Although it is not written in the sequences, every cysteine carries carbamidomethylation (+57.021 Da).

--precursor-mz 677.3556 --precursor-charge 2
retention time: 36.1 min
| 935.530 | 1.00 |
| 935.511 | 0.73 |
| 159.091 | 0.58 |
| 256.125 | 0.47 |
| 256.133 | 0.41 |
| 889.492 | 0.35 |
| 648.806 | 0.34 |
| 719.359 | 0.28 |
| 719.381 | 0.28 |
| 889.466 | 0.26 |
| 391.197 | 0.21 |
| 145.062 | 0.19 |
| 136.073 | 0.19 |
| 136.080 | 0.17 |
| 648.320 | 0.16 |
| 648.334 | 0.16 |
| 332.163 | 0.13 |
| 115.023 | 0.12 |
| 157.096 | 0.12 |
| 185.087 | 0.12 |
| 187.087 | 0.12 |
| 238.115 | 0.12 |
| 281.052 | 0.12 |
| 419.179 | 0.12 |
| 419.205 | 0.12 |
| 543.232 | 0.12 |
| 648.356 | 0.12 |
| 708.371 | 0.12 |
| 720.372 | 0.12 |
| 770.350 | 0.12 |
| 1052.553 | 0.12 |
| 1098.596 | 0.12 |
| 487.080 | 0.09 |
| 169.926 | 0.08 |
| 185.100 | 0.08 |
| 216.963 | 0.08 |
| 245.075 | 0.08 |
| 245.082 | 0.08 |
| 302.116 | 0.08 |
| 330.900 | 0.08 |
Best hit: SPAYPLIYGSSAK (confidence 90%)
Theoretical neutral mass: 1352.6976 Da; Share of listed intensity explained: 29%; Bonds covered: 3 of 12; Precursor neutral mass: 1352.697 Da; Order taken from the database: S1-P2, P5-K13
Labelled peaks: 136.07 -> immonium Y, 157.10 -> a2, 185.09 -> b2, 238.12 -> b3-H2O, 256.13 -> b3, 332.16 -> int(PAY), 391.20 -> a4, 419.21 -> b4, 708.37 -> y7-NH3, 935.51 -> y9, 1098.60 -> y10

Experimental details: Source organism: Vitis vinifera. Conditions of this sample: material: leaf apoplastic fluid; extract: apoplastic proteins, methanol/ammonium acetate precipitated, in-gel trypsin digest. Enzyme: trypsin. Run on TripleTOF 6600.